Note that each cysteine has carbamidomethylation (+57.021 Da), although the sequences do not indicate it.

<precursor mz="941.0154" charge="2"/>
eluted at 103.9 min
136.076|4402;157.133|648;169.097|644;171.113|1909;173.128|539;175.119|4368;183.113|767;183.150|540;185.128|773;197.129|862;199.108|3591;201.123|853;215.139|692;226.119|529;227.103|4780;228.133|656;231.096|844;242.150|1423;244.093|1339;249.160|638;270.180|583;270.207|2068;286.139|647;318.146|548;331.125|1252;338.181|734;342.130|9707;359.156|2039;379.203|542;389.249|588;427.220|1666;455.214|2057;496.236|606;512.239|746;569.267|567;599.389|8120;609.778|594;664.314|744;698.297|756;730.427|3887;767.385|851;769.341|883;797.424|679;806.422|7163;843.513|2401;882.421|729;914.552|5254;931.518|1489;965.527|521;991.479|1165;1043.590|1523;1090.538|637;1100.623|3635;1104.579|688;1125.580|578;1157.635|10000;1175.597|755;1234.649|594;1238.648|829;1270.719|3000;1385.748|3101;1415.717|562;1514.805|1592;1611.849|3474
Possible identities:
* LGVPEDLGGEALMPLLTR (99%)
Mods: none | Molecular formula: C83H141N21O26S | Calculated mass: 1880.0077 Da | Error: +4.5 ppm | Cleavages seen: 13 of 17 | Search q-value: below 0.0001 | Protein: Transcriptional regulator, LysR family (MXAN_1726, Q1DBJ6) | Position in protein: 94-111 | Neutral mass: 1880.016 Da
Annotated peaks:
ion	m/z
y11	1157.635
int PED	342.130
y5	599.389
y15++	806.422
y8	914.552
int PE	227.103
y1	175.119
y6	730.427
y10	1100.623
int PE-CO	199.108
y15	1611.849
y13	1385.748
y12	1270.719
y7	843.513
int PEDL	455.214
b2	171.113
y9	1043.590
int GGE	244.093
int VP	197.129
int AL	185.128
int PEDLG	512.239
int LT	215.139
y15-H2O++	797.424
int LGG	228.133
int AL-CO	157.133
int DLG	286.139
y3	389.249
b3	270.180

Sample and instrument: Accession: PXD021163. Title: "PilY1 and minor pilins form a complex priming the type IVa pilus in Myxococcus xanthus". The sample originates from Myxococcus xanthus DK 1622. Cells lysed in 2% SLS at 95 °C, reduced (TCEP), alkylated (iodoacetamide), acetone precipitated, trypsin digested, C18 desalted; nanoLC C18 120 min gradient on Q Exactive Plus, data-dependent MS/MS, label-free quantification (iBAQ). Sample conditions: strain: DK1622 derivative. The enzyme used for digestion was trypsin.